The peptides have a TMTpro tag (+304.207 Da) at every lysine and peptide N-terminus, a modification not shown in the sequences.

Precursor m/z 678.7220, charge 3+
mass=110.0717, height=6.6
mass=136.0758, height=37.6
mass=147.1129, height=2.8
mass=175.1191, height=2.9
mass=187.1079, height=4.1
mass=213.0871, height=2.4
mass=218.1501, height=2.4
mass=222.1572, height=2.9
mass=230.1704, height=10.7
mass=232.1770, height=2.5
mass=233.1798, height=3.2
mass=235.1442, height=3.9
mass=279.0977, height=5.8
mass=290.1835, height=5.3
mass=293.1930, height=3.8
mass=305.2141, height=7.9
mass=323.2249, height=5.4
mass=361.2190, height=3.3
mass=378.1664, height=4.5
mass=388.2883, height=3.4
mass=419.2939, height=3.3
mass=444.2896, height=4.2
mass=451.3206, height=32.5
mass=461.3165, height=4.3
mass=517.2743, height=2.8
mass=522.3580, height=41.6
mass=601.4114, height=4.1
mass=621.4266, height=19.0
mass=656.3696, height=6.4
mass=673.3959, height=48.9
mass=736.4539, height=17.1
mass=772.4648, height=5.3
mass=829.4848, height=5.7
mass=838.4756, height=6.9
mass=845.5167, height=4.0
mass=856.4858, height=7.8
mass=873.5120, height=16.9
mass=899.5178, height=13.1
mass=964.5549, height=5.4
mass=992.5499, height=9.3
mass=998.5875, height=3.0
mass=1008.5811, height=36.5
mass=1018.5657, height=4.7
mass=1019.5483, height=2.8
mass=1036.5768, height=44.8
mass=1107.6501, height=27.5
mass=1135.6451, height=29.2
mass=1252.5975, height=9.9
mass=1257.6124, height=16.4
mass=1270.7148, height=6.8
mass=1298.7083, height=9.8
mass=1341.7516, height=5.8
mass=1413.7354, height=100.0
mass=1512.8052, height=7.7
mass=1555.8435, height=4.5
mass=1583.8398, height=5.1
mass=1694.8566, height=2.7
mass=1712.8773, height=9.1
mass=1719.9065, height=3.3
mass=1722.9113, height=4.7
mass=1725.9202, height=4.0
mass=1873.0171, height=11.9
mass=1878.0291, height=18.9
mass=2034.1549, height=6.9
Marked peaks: 1413.7354 -> b9; 673.3959 -> b3; 1036.5768 -> b6; 522.3580 -> y2; 136.0758 -> Imm-Y; 1008.5811 -> a6; 451.3206 -> y1; 1135.6451 -> b7; 1107.6501 -> a7; 621.4266 -> y3; 736.4539 -> y4; 873.5120 -> b5; 899.5178 -> y5; 1298.7083 -> b8; 305.2141 -> whole tag; 856.4858 -> b5-NH3; 1512.8052 -> b10; 2034.1549 -> precursor; 1270.7148 -> a8; 656.3696 -> b3-NH3; 279.0977 -> internal YD; 772.4648 -> b4; 1583.8398 -> b11; 1018.5657 -> b6-H2O; 378.1664 -> internal VYD; 1555.8435 -> y11-H2O; 461.3165 -> b1; 845.5167 -> a5; 998.5875 -> y6; 1019.5483 -> b6-NH3; 213.0871 -> internal PD
What it could be: {"RPDVTYVYDVAK": 0.99}
PTMs: only the fixed ones
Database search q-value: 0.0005
Source protein: Serine/threonine-protein kinase Nek7 (NEK7, Q8TDX7)
Order taken from the database: P2-D3

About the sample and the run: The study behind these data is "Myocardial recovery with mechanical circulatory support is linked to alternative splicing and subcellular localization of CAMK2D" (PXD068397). The sample under study is from Homo sapiens. The digesting enzyme was trypsin. MS used: Q Exactive HF-X. Peaks come from MaxQuant's processed lists, in which most multiply charged fragments are given as 1+.